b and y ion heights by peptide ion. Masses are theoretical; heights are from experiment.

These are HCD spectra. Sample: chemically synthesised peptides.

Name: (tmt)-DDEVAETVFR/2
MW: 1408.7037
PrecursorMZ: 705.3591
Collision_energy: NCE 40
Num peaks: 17
175.119 100 y1
322.187 17 y2
345.197 36 b1
421.256 10 y3
460.224 68 b2
522.303 45 y4
589.267 76 b3
651.346 7 y5
688.335 78 b4
722.383 15 y6
759.372 61 b5
821.452 24 y7
888.415 58 b6
950.494 38 y8
989.462 28 b7
1065.521 29 y9
1088.531 5 b8

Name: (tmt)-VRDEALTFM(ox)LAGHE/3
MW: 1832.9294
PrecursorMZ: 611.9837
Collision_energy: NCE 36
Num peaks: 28
148.060 7 y1
243.174 3 b2^2
285.119 73 y2
300.687 20 b3^2
329.239 2 b1
342.141 39 y3
365.208 21 b4^2
400.727 9 b5^2
410.687 2 y7^2
413.178 19 y4
457.269 16 b6^2
507.793 30 b7^2
526.262 10 y5
581.327 78 b8^2
600.367 5 b3
654.845 100 b9^2
673.297 4 y6
711.387 32 b10^2
729.409 6 b4
746.905 24 b11^2
775.416 24 b12^2
800.446 4 b5
820.366 2 y7
913.530 4 b6
921.413 3 y8
1014.578 6 b7
1161.646 4 b8
1308.682 2 b9

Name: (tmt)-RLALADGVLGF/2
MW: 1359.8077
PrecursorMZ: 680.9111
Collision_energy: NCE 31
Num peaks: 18
166.086 22 y1
223.108 28 y2
336.192 11 y3
377.760 3 b5^2
386.271 5 b1
435.274 95 b6^2
463.785 37 b7^2
492.282 2 y5
513.319 100 b8^2
569.861 94 b9^2
598.372 66 b10^2
683.477 3 b4
754.514 6 b5
869.541 23 b6
926.562 31 b7
1025.630 77 b8
1138.715 18 b9
1195.736 9 b10

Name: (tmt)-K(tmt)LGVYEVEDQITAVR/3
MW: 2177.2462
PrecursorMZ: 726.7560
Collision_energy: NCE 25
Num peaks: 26
175.119 28 y1
274.187 5 y2
294.218 8 b1^2
345.224 8 y3
350.760 13 b2^2
379.270 15 b3^2
428.805 60 b4^2
446.272 15 y4
510.336 41 b5^2
559.356 11 y5
574.858 91 b6^2
624.392 67 b7^2
661.833 3 y11^2
687.415 57 y6
688.913 49 b8^2
746.427 100 b9^2
802.442 26 y7
810.456 28 b10^2
856.602 6 b4
866.998 19 b11^2
917.522 12 b12^2
931.484 30 y8
953.040 11 b13^2
1002.575 10 b14^2
1030.553 22 y9
1148.708 3 b6

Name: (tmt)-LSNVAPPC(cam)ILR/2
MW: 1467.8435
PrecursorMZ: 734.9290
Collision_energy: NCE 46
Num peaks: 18
175.119 60 y1
288.203 9 y2
343.254 35 b1
378.215 1 y6^2
401.287 8 y3
430.286 31 b2
544.329 100 b3
561.318 2 y4
643.398 59 b4
658.370 9 y5
714.435 53 b5
755.423 28 y6
811.488 1 b6
826.460 11 y7
925.529 5 y8
1039.572 4 y9
1068.571 1 b8
1126.604 8 y10

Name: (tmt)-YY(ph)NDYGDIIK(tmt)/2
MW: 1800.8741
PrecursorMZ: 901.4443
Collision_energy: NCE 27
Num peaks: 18
376.276 100 y1
393.234 17 b1
489.360 29 y2
602.444 87 y3
636.263 9 b2
717.471 6 y4
750.306 7 b3
774.492 15 y5
865.333 85 b4
937.556 73 y6
1028.396 8 b5
1052.583 7 y7
1085.418 6 b6
1166.625 7 y8
1200.445 54 b7
1313.529 15 b8
1409.655 7 y9
1426.613 29 b9

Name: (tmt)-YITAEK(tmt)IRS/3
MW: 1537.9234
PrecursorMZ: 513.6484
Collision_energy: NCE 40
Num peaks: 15
106.050 7 y1
262.151 10 y2
366.750 22 y4^2
375.235 7 y3
393.234 53 b1
506.318 48 b2
517.314 16 y7^2
573.856 39 y8^2
582.855 100 b6^2
607.365 29 b3
639.397 23 b7^2
678.402 23 b4
807.445 25 b5
932.573 8 y6
1033.620 13 y7

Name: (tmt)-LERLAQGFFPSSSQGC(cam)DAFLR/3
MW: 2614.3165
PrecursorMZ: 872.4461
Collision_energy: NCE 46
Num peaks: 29
175.119 90 y1
218.139 2 y3^2
288.203 12 y2
314.703 20 b3^2
343.254 26 b1
371.245 2 b4^2
406.763 7 b5^2
435.271 13 y3
470.793 18 b6^2
472.297 26 b2
499.303 34 b7^2
506.309 100 y4
572.837 26 b8^2
621.336 7 y5
628.398 9 b3
646.372 20 b9^2
694.898 3 b10^2
738.414 2 b11^2
781.366 5 y6
838.388 14 y7
940.578 5 b6
966.446 3 y8
997.599 10 b7
1053.478 6 y9
1140.510 4 y10
1144.668 5 b8
1227.542 8 y11
1291.736 2 b9
1324.595 6 y12

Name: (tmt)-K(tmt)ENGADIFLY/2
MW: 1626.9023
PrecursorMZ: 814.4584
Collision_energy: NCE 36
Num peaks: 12
182.081 1 y1
295.165 2 y2
479.790 2 b5^2
537.303 100 b6^2
587.428 1 b1
593.845 24 b7^2
667.379 16 b8^2
723.922 2 b9^2
958.572 1 b5
1073.599 12 b6
1186.683 3 b7
1333.752 2 b8

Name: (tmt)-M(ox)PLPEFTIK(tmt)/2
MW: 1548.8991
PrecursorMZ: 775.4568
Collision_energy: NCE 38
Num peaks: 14
376.276 100 y1
377.206 66 b1
474.258 6 b2
482.289 13 y6^2
489.360 32 y2
538.831 1 y7^2
587.342 10 b3
590.407 27 y3
737.476 25 y4
813.438 2 b5
866.518 5 y5
963.571 59 y6
1076.655 4 y7
1173.708 23 y8